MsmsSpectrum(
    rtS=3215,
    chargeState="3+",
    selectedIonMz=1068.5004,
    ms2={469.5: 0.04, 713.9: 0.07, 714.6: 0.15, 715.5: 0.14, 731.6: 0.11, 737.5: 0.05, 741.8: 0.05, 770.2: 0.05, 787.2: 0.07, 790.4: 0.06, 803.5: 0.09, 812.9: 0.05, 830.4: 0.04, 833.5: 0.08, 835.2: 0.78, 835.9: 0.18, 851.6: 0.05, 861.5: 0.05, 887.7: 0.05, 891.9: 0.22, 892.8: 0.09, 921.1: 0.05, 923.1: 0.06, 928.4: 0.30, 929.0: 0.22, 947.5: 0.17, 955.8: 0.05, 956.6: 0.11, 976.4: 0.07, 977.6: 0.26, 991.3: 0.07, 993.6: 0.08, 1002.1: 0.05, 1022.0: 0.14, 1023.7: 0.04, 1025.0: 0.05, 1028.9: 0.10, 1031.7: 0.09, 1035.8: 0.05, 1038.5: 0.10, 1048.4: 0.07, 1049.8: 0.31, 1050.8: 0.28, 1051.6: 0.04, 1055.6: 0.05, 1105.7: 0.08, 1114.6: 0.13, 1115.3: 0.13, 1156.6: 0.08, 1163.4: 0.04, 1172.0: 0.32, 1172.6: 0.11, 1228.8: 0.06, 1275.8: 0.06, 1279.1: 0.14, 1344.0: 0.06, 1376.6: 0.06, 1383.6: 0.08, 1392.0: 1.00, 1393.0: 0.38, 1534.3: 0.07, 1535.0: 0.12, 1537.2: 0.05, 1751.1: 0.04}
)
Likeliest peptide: AAMFPETLDEGMQIPSTQ(+0.98)FDAAHPTNVQR
Chance of being right: 40%
Alternatives: AAMFPETLDEGMQ(+0.98)IPSTQFDAAHPTNVQR - 20%; AAMFPETLDEGMQIPSTQFDAAHPTN(+0.98)VQR - 10%
The doubt is over which residue is modified.
Measured neutral mass: 3202.479 Da
Annotated peaks for the first candidate: y(6) at 714.6, y(9) +AAH at 993.6, y(14)++ at 787.2, y(15)++ +P at 835.2, y(16)++ +I at 891.9, y(18)++ +MQ at 1022.0, y(19)++ +G at 1049.8, y(20)++ +E at 1114.6, y(21)++ +D at 1172.0, y(22)++ +L at 1228.8, y(23)++ +T at 1279.1, y(25)++ +PE at 1392.0, y(25)+++ at 928.4, y(26)+++ +F at 977.6, b(8) at 861.5, b(9) +D at 976.4, y(7)-H2O or a(8) at 833.5, b(10) or y(20)-H2O++ at 1105.7, y(25)-H2O++ or y(25)-NH3++ at 1383.6

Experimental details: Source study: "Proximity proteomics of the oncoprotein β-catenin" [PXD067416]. The analysed material came from Homo sapiens. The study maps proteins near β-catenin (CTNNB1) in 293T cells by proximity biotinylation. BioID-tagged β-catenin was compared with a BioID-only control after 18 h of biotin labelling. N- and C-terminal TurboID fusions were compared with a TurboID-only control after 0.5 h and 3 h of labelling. Recorded for this sample: strain: HEK293T; material: cells, streptavidin pull-down of biotinylated proteins; genotype: BioID-CTNNB1 fusion, transient; treatment: biotin; dose: 50 µM biotin; time: 18 h biotin labelling; medium: DMEM with 10% fetal bovine serum. The protease here was trypsin. Run on LTQ Orbitrap Velos, fragmented with CID. MS2 resolution: low (0.5 m/z tolerance).